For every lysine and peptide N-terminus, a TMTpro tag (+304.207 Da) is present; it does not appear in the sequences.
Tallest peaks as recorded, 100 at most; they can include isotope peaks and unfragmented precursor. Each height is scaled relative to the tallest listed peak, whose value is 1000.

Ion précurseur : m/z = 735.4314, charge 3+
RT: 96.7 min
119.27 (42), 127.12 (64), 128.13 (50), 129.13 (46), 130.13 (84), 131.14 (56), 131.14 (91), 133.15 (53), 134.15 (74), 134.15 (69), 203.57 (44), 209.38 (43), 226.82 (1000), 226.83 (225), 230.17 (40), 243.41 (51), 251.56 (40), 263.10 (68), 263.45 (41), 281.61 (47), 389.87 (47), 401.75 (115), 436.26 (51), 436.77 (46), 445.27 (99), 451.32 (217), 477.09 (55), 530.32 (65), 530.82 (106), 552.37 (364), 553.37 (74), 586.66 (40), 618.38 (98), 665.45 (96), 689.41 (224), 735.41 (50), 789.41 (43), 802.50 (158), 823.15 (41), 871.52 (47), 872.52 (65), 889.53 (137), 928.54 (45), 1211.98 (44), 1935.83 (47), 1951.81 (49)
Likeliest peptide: ALEALSLGAFDFITK
Match confidence: 99%
Chemical formula: C91[13C]14H168N18[15N]4O28 | Calculated monoisotopic mass: 2203.2750 Da | Intensity explained: 43% | Cleavages seen: 7 of 14 | Source protein: Two-component response regulator (Bd0299, Q6MR02) | Location: 95-109 | Species: Bdellovibrio bacteriovorus | Measured neutral mass: 2203.272 Da | Residues the ladder does not order: A1-E3, L7-F12
Peak annotations:
127.12 → reporter ion
128.13 → reporter ion
129.13 → reporter ion
130.13 → reporter ion
131.14 → reporter ion
131.14 → reporter ion
133.15 → reporter ion
134.15 → reporter ion
134.15 → reporter ion
451.32 → y1
552.37 → y2
553.37 → y2 13C
618.38 → b3
665.45 → y3
689.41 → b4
802.50 → b5
871.52 → b6-H2O
889.53 → b6

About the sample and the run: The sample was obtained from Bdellovibrio bacteriovorus HD100. Sample conditions: strain: HD100 and K-12 MG1655; material: cell pellet; genotype: wild type; medium: Ca/HEPES buffer. The digest was prepared with trypsin. Instrument of acquisition: Orbitrap Fusion Lumos.